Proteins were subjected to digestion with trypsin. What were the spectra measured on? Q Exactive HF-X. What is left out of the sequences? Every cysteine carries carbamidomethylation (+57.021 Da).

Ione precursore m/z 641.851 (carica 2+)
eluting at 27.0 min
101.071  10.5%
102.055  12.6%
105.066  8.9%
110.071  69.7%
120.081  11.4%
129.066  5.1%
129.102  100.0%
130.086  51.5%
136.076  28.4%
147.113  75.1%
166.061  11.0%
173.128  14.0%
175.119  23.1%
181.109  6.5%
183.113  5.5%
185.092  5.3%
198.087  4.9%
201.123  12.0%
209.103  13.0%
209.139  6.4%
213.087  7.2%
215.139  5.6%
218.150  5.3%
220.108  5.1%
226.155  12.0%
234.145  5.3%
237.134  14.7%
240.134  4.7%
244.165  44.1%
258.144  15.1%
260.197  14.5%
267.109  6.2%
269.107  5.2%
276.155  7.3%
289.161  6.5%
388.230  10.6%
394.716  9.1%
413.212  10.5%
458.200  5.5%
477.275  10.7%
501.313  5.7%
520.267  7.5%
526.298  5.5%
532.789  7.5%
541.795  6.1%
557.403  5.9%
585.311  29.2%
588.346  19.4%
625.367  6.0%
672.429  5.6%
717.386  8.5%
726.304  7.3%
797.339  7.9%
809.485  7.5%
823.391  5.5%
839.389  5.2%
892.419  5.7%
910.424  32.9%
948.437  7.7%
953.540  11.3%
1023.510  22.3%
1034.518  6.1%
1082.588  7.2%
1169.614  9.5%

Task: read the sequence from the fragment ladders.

The precursor m/z of 641.851 at charge 2+ translates to a neutral mass of 1281.687 Da.

In the y series, reading runs from the C-terminus and begins at water plus a proton (19.018):
y1 147.113: +128.095 = K
y2 260.197: +113.084 = L/I
y ion 557.403: +297.206 = a gap of unknown composition
y ion 672.429: +115.026 = D
y ion 809.485: +137.056 = H
y ion 953.540: +144.055 = a gap that fits G + S (order open)
y ion 1082.588: +129.048 = E
y ion 1169.614: +87.026 = S
Delta mass, final y ion to intact peptide (MH+): 113.08 = L/I

Start at 1.007 (a proton) and follow the b series from the N-terminus:
b2 201.123: +200.116 = a gap that fits L/I + S, or T + V (order open)
b ion 726.304: +525.181 = a gap of unknown composition
b ion 839.389: +113.085 = L/I
b ion 910.424: +71.035 = A
b ion 1023.510: +113.086 = L/I
MH+ - H2O - last b ion: 241.17 = a gap that fits K + L/I (order open)

That gives LSE{144.055}HDLALLK; these steps do not settle the rest. L is written for L/I.

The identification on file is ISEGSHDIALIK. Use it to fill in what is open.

Gap 144.055 -> GS (144.053)
Total: 1281.693 Da calculated, 1281.687 Da from the precursor.

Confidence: 0.99
Peaks accounted for: 102.06: imm(E); 110.07: imm(H); 129.10: y1-H2O; 130.09: y1-NH3; 147.11: y1; 173.13: a2; 183.11: b2-H2O; 201.12: b2; 260.20: y2; 477.28: y9²⁺; 532.79: y10-H2O²⁺; 541.80: y10²⁺; 557.40: y5; 585.31: y11²⁺; 672.43: y6; 726.30: b7; 809.49: y7; 839.39: b8; 892.42: b9-H2O; 910.42: b9; 953.54: y9; 1023.51: b10; 1082.59: y10; 1169.61: y11